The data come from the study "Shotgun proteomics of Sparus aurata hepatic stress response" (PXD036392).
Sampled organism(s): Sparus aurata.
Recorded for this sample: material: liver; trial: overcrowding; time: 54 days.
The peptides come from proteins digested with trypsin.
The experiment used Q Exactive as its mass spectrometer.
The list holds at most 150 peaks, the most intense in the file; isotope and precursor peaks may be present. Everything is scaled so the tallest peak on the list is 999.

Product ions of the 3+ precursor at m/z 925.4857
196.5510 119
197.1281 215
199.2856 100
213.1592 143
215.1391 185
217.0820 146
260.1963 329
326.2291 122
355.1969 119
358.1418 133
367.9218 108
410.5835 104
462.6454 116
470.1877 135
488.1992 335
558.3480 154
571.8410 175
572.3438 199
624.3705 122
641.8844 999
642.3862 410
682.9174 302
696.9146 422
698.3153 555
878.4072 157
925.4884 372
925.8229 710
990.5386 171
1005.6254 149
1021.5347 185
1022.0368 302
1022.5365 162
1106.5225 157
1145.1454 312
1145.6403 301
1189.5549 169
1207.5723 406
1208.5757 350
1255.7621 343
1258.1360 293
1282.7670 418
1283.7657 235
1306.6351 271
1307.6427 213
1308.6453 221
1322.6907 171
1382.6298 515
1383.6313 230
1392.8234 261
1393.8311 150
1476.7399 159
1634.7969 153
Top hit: VLAAGGRPIIGHLHPEMYEIMNDIK (very likely)
Modifications: none
Elemental formula: C124H200N34O34S2
Theoretical neutral mass: 2773.4408 Da
Precursor mass error: -2.0 ppm
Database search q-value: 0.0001
Source protein: Alanine--glyoxylate aminotransferase (AGXT, A0A671UVS9)
Order not fixed by the main ion series: V1-L2, A3-G11, P15-E19, I20-D23, I24-K25
Ion assignments: [(260.20, "y2 +IK"), (1382.63, "y11"), (213.16, "b2 +VL"), (1005.63, "b11"), (571.84, "b12++ +H"), (1255.76, "b13 +L"), (1392.82, "b14 +H"), (696.91, "b14++"), (1021.53, "b19++"), (1258.14, "b23++"), (925.49, "precursor+++"), (358.14, "internal-PEM"), (572.34, "b12++ iso1"), (925.82, "precursor+++ iso1"), (1022.04, "b19++ iso1"), (1022.54, "b19++ iso2"), (1383.63, "y11 iso1"), (1393.83, "b14 iso1")]